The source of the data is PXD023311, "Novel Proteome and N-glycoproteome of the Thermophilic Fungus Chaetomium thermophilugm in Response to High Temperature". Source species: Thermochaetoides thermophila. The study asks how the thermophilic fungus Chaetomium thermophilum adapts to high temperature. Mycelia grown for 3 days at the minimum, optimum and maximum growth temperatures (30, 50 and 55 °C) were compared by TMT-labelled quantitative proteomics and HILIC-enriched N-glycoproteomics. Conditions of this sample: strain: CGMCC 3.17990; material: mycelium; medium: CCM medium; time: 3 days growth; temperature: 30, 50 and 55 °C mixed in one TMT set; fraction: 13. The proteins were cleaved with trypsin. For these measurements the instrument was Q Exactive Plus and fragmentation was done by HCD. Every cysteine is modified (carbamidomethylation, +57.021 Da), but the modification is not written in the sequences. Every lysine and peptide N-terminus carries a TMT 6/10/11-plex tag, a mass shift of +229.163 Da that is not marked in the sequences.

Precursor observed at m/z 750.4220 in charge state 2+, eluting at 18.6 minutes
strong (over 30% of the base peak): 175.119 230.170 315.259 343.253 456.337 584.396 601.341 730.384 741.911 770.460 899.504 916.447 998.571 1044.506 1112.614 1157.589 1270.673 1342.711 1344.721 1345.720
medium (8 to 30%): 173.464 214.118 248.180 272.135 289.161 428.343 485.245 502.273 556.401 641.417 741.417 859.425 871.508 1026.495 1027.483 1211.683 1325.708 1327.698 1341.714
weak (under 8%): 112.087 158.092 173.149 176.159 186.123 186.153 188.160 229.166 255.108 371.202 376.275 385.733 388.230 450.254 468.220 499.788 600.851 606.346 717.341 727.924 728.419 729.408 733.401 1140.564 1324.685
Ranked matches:
1. LLQGEEVNVNR	99%
Modifications: only the fixed ones | Calculated monoisotopic mass: 1498.8306 Da | Intensity explained: 74% | Bonds covered: 10 of 10 | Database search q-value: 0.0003 | Protein: Pru domain-containing protein (CTHT_0057900, G0SCN9) | Order not shown by the fragments: none
Peak assignments: immonium R-NH3 (112.087) | y1-NH3 (158.092) | y1 (175.119) | int. VN-CO (186.123) | int. VN (214.118) | whole tag (230.170) | y2-NH3 (272.135) | y2 (289.161) | a1 (315.259) | b1 (343.253) | y3-NH3 (371.202) | y3 (388.230) | a2 (428.343) | b2 (456.337) | y4-NH3 (485.245) | y4 (502.273) | a3 (556.401) | b3 (584.396) | y5 (601.341) | b4 (641.417) | y6 (730.384) | p-H2O++ (741.417) | p-NH3++ (741.911) | b5 (770.460) | y7 (859.425) | a6 (871.508) | b6 (899.504) | y8 (916.447) | b7 (998.571) | y9-H2O (1026.495) | y9-NH3 (1027.483) | y9 (1044.506) | b8 (1112.614) | y10-NH3 (1140.564) | y10 (1157.589) | b9 (1211.683)